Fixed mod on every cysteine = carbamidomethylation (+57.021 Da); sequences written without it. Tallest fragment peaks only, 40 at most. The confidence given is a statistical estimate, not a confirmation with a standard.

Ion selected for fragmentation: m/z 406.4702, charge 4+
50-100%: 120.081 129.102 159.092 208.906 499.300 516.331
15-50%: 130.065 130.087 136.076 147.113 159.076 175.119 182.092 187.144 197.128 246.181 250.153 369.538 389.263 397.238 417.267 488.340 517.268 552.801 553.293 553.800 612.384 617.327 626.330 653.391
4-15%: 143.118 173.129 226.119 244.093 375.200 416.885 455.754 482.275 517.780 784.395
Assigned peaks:
147.113,y1
246.181,y2
626.330,y5
784.395,y7
417.267,b3
516.331,b4
653.391,b5
455.754,b7 2+
416.885,b10 3+
129.102,y1-H2O
130.087,y1-NH3
499.300,b4-NH3
250.153,b4-NH3 2+
389.263,a3
159.076,internal AS
244.093,internal NE
120.081,Imm-F
159.092,Imm-W
Peptide candidates:
  RLFVHWASHNEVK, probability 99%
Modified residues: none | Elemental formula: C75H111N23O18 | Mass error: +2.4 ppm | Intensity explained: 57% | Bonds covered: 9 of 12 | Protein's organism: Toxoplasma gondii | Order not fixed by the main ion series: R1-F3, H9-N10

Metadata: The origin of the sample is Toxoplasma gondii GT1. Tachyzoite lysates immunoprecipitated with anti-HA (Protein A beads); inputs urea/trypsin digested, IPs digested with iST kit (Trypsin/LysC); nanoLC C18 90 min gradient on Q Exactive HF, DDA top20 HCD. Sample conditions: material: tachyzoites. The peptides come from proteins digested with trypsin.